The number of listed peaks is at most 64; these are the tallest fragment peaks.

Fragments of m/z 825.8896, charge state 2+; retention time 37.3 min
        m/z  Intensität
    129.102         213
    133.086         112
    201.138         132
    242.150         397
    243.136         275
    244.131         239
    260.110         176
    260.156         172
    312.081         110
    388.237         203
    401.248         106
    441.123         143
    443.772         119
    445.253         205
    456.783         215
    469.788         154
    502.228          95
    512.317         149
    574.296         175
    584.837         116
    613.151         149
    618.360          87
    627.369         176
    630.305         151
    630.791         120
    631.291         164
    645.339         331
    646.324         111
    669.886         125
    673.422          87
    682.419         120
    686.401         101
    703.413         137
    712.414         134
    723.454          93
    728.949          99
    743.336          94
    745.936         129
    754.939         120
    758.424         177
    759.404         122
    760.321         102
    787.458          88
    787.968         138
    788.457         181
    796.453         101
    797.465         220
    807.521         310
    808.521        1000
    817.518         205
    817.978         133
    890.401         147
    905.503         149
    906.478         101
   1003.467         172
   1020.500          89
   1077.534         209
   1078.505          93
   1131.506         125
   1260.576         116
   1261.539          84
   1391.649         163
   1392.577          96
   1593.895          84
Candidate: KDEEKMEIQEMQL - moderate, 75%; or KDEEKMELQEMQL - very low, 25%
These differ only by I and L, which have the same mass.
Annotated peaks (top candidate): 260.156 is y2 +QL; 244.131 is b2 +KD; 630.305 is b5 +EEK; 890.401 is b7 +ME; 1003.467 is b8 +I; 1260.576 is b10 +QE; 630.791 is b10++; 242.150 is y2-H2O; 243.136 is y2-NH3; 502.228 is y4-H2O; 631.291 is y10-NH3++; 743.336 is b6-H2O

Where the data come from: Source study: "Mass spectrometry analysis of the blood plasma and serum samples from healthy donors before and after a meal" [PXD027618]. In terms of species, the sample is from Homo sapiens. The sample: material: blood serum; clinical group: healthy; extract: endogenous peptides (below 10 kDa ultrafiltrate, C18 desalted). Protease digestion: not performed. Source instrument: Q Exactive HF.